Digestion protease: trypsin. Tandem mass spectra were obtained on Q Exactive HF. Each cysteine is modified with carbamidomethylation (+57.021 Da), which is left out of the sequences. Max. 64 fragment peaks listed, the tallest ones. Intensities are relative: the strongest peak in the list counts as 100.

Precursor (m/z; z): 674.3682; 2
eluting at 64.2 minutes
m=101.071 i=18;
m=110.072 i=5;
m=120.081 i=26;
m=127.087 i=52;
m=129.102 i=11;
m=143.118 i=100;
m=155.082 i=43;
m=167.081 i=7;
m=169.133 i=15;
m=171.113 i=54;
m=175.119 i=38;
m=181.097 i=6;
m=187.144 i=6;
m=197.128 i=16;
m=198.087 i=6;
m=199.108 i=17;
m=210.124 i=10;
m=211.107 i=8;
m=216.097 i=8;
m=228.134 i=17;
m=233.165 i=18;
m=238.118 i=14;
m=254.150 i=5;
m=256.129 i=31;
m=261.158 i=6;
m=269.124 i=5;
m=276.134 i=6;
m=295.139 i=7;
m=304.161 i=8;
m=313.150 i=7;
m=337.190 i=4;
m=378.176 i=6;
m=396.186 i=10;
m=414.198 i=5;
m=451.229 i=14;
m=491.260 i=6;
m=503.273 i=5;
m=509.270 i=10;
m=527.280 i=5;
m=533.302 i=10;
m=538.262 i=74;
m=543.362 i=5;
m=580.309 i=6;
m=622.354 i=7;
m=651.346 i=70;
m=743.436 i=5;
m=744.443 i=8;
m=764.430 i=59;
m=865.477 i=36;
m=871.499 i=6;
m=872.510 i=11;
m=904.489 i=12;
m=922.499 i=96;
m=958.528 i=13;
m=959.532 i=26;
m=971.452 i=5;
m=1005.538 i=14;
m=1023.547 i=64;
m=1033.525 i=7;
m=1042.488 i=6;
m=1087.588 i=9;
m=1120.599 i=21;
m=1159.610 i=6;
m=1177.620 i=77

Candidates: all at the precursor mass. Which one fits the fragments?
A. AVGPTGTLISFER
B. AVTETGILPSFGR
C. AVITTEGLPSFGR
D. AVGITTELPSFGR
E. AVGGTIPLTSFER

Answer A: AVGPTGTLISFER.

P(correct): 0.99
Ion assignments: y1+ +R (175.119) | y2+ +E (304.161) | y3+ +F (451.229) | y4+ +S (538.262) | y5+ +I (651.346) | y6+ +L (764.430) | y7+ +T (865.477) | y8+ +G (922.499) | y9+ +T (1023.547) | y10+ +P (1120.599) | y11+ +G (1177.620) | b2+ +AV (171.113) | b3+ +G (228.134) | y8-H2O+ (904.489) | y9-H2O+ (1005.538) | y9-H2O++ (503.273) | y11-H2O+ (1159.610) | y11-H2O++ (580.309) | b3-H2O+ (210.124) | a2+ (143.118) | internal GP-CO (127.087) | internal GP (155.082) | internal PT-H2O (181.097) | internal PT (199.108) | internal GPT-H2O (238.118) | internal VGP (254.150) | internal GPT (256.129) | internal GPTG (313.150) | imm F (120.081)
Likely interfering peptide: LFQSGAAEAILAR (2+), giving b2+ (261.158) | y5+ (543.362) | y7+ (743.436) | y9+ (871.499) | y10+ (958.528)